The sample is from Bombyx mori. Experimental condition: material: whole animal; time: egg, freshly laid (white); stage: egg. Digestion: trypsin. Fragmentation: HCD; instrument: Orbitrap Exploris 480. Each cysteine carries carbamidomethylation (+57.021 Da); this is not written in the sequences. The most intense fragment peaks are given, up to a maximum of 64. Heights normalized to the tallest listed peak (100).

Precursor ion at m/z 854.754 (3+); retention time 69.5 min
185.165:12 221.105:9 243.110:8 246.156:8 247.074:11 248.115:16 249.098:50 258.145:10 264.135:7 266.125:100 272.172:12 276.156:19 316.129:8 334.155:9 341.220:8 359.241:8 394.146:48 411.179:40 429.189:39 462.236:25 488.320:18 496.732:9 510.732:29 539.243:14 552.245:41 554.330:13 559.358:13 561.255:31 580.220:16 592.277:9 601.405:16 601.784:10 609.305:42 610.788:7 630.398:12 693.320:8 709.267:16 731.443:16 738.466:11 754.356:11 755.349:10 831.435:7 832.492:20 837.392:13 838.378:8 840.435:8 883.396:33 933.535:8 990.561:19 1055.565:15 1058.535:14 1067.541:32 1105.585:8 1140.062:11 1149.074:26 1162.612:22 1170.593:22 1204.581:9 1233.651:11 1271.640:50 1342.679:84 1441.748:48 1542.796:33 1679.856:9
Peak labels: 488.320 (y4) | 601.405 (y5) | 738.466 (y6) | 1055.565 (y9) | 1170.593 (y10) | 1271.640 (y11) | 1342.679 (y12) | 1441.748 (y13) | 1542.796 (y14) | 1679.856 (y15) | 840.435 (y15^2) | 1067.541 (y19^2) | 1149.074 (y20^2) | 266.125 (b2) | 429.189 (b3) | 754.356 (b6) | 883.396 (b7) | 510.732 (b8^2) | 561.255 (b9^2) | 610.788 (b10^2) | 1058.535 (y19-H2O^2) | 1140.062 (y20-H2O^2) | 1204.581 (y21-NH3^2) | 248.115 (b2-H2O) | 249.098 (b2-NH3) | 411.179 (b3-H2O) | 552.245 (b9-H2O^2) | 601.784 (b10-H2O^2) | 592.277 (int PVEEH) | 693.320 (int PVEEHT)
Sequence: HQYPVEEHTVATDD[Dehydrated]GYHLTVLR
Confidence: 0.85
Molecular formula: C114H168N32O36 | Intensity explained: 64% | Cleavages seen: 13 of 21 | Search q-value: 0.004